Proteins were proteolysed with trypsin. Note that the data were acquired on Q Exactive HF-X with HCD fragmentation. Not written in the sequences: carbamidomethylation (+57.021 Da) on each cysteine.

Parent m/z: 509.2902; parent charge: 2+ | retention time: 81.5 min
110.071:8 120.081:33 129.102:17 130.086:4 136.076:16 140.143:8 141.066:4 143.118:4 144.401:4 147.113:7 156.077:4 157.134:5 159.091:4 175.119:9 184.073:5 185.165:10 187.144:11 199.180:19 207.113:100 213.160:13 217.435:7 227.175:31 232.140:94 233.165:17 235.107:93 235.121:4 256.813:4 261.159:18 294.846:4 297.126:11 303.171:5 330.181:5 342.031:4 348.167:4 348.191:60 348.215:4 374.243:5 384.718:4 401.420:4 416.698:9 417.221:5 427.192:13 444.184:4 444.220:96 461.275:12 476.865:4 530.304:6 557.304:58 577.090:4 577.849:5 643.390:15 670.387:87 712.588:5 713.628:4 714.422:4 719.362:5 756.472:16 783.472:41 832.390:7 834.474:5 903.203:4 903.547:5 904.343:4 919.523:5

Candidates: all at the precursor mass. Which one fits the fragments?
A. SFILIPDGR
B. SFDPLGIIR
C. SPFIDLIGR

A

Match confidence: 99%
Annotation: 120.081 -> imm. F, 175.119 -> y1, 199.180 -> internal IL-CO, 207.113 -> a2, 227.175 -> internal IL, 232.140 -> y2, 233.165 -> internal FI-CO, 235.107 -> b2, 261.159 -> internal FI, 330.181 -> b3-H2O, 348.191 -> b3, 374.243 -> internal FIL, 427.192 -> y4-NH3, 444.220 -> y4, 461.275 -> b4, 557.304 -> y5, 670.387 -> y6, 783.472 -> y7